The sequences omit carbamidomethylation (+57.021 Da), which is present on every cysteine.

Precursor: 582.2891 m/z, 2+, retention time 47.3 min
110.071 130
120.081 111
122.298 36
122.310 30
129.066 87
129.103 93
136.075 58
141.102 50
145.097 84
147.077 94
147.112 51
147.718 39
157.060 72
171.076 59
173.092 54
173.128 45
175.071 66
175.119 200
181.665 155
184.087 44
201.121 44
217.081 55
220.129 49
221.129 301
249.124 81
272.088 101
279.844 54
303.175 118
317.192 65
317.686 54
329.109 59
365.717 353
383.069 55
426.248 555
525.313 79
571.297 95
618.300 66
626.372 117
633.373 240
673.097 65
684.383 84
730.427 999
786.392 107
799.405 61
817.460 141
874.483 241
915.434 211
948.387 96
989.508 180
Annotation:
ion	m/z
y6	730.43
y6++	365.72
y8	874.48
y5	633.37
y1	175.12
y9	989.51
y7	817.46
b3-H2O	272.09
a2	147.08
b2-H2O	157.06
b2	175.07
y5++	317.19
b4-H2O	329.11
immonium Y	136.08
Top candidate: SSDGSPPYVVR (0.99)
Calculated mass: 1162.5619 Da
Bonds covered: 6 of 10
Protein: Uncharacterized protein Rv0569 (Rv0569, P9WM83)
Protein positions: 30-40
Taxon: Mycobacterium tuberculosis
Measured neutral mass: 1162.564 Da
Residues whose order the peaks leave open: P7-V10
Apparently also in the isolation window: TFECTVPPGR, 2+, precursor 582.28. Ions: b2 249.12, y4 426.25, y5 525.31, y7 786.39, y8 915.43

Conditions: Source organism: Mycobacterium tuberculosis H37Rv. Cleaved with trypsin. Spectra from Orbitrap Eclipse.